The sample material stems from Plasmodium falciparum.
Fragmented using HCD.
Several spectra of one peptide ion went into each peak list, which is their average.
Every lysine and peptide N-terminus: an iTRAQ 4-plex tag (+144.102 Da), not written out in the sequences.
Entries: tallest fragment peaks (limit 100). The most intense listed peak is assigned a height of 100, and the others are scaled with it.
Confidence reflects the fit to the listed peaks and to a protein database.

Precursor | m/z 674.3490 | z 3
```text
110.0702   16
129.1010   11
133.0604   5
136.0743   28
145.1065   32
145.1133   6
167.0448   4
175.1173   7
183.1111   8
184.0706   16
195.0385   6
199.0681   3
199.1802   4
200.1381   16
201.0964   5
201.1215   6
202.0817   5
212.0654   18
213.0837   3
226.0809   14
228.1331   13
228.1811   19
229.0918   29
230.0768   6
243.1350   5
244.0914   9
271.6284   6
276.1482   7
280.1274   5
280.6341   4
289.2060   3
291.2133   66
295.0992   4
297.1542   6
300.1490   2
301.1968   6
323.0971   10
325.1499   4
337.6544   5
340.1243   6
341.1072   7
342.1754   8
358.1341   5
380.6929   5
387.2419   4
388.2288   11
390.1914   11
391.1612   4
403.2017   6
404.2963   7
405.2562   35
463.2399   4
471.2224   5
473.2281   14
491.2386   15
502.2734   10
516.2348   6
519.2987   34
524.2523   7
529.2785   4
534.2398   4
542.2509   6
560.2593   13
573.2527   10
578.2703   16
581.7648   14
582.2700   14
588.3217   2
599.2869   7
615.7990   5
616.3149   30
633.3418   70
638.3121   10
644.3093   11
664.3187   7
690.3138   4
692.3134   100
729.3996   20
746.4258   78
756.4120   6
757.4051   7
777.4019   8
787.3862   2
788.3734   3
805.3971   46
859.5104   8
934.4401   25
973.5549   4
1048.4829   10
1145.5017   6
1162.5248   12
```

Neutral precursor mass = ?
By the relation M = (m/z − 1.00728) × 3, M is 2020.025 Da.

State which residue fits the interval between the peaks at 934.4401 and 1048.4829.
Difference 114.0428, in line with asparagine (N) (residue mass 114.0429).

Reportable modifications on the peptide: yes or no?
None.

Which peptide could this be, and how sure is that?
MNTSNIENNIINNNK
Certainty: 0.99
Alternatives: -

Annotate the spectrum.
145.11,whole tag
184.07,internal SN-18
200.14,internal NI-28
201.10,internal NN-28
202.08,internal SN
226.08,internal EN-18
228.13,internal NI
229.09,internal NN
243.14,internal IE
244.09,internal EN
276.15,b1
291.21,y1
340.12,internal ENN-18
342.18,internal NNI
358.13,internal ENN
387.24,y2-18
388.23,y2-17
390.19,b2
405.26,y2
463.24,a3
471.22,internal NIEN
473.23,b3-18
491.24,b3
502.27,y3-17
519.30,y3
560.26,b4-18
578.27,b4
616.31,y4-17
633.34,y4
664.32,a5
692.31,b5
729.40,y5-17
746.43,y5
777.40,a6
787.39,b6-18
788.37,b6-17
805.40,b6
859.51,y6
934.44,b7
973.55,y7
1048.48,b8
1145.50,b9-17
1162.52,b9

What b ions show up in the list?
b1, b2, b3, b4, b5, b6, b7, b8 and b9.

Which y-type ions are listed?
y1, y2, y3, y4, y5, y6 and y7.

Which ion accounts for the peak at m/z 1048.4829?
For m/z 1048.4829, the assignment is b8: the first 8 residues (MNTSNIEN), charge 1+.